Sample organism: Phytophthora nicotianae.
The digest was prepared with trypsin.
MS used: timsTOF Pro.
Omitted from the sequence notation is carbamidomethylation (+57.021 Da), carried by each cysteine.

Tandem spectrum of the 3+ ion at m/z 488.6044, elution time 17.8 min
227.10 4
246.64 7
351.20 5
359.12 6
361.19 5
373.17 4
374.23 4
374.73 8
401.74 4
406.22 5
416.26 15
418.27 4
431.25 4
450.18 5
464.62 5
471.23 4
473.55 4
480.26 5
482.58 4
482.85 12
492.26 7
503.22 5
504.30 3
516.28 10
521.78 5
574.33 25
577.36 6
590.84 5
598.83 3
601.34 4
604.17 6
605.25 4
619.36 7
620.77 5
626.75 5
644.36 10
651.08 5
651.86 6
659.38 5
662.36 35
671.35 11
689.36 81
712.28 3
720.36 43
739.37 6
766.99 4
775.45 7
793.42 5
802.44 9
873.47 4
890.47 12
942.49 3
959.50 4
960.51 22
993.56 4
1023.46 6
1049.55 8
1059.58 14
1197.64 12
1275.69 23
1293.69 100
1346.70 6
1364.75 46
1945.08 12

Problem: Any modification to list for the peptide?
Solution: No, none to report.

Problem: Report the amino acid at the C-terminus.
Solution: That is arginine (R).

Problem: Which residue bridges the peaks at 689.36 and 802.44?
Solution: The spacing of 113.08 matches leucine or isoleucine (L/I), whose residue mass is 113.08.

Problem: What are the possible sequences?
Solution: VAPHVGTIDSALQR (99%)

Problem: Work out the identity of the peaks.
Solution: 416.26 (y3+), 480.26 (b10-H2O++), 492.26 (internal PHVGT), 504.30 (b5+), 521.78 (y10-NH3++), 574.33 (y5+), 598.83 (y11++), 644.36 (b7-H2O+), 662.36 (b7+), 671.35 (y6-H2O+), 689.36 (y6+), 775.45 (b8+), 802.44 (y7+), 890.47 (b9+), 942.49 (y9-H2O+), 959.50 (b10-H2O+), 960.51 (y9+), 1059.58 (y10+), 1275.69 (y12-H2O+), 1293.69 (y12+), 1346.70 (y13-H2O+), 1364.75 (y13+)

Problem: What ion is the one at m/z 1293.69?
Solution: m/z 1293.69 is labelled y12+, which refers to the last 12 residues (PHVGTIDSALQR), charge 1+.

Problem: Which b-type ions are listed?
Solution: b5, b7, b8 and b9.

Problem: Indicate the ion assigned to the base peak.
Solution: You are looking at y12+ at m/z 1293.69, which corresponds to the last 12 residues (PHVGTIDSALQR), charge 1+.